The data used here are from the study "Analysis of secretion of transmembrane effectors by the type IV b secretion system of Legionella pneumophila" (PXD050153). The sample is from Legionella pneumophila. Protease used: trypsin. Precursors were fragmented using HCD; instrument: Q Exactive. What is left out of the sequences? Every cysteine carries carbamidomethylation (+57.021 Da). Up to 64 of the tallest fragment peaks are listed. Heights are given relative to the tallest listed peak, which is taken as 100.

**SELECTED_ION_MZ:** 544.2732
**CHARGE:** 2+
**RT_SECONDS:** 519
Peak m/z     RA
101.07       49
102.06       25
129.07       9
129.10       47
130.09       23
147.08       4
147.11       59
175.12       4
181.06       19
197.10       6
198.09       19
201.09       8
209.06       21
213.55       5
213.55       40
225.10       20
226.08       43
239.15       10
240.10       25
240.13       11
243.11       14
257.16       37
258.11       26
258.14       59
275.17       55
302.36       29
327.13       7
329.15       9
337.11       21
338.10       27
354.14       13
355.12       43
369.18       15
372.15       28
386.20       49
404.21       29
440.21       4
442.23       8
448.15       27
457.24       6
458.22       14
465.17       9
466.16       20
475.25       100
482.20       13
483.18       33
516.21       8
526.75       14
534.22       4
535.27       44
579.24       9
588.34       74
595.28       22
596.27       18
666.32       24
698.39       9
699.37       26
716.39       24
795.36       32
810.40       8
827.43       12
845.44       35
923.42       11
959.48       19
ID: QNEQLAEQK
ID confidence: confident
Elemental formula: C44H74N14O18; Theoretical neutral mass: 1086.5306 Da; Mass error: +1.2 ppm; Intensity explained: 77%; Bonds covered: 8 of 8; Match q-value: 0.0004; Residues the ladder does not order: none
Marked peaks:
a1 101.07
imm(E) 102.06
y1-H2O 129.10
y1-NH3 130.09
y1 147.11
AE internal 201.09
b2-H2O 225.10
b2-NH3 226.08
EQ-H2O internal 240.10
b2 243.11
y2-H2O 257.16
EQ internal 258.11
y2-NH3 258.14
y2 275.17
AEQ internal 329.15
b3-H2O 354.14
b3-NH3 355.12
b3 372.15
y3-H2O 386.20
y3 404.21
EQLA internal 442.23
y4-H2O 457.24
y4-NH3 458.22
y4 475.25
b4-H2O 482.20
b4-NH3 483.18
precursor-H2O(2+) 535.27
y5 588.34
b5-H2O 595.28
b5-NH3 596.27
b6-H2O 666.32
y6-H2O 698.39
y6-NH3 699.37
y6 716.39
b7-H2O 795.36
y7-H2O 827.43
y7 845.44
b8-H2O 923.42
y8 959.48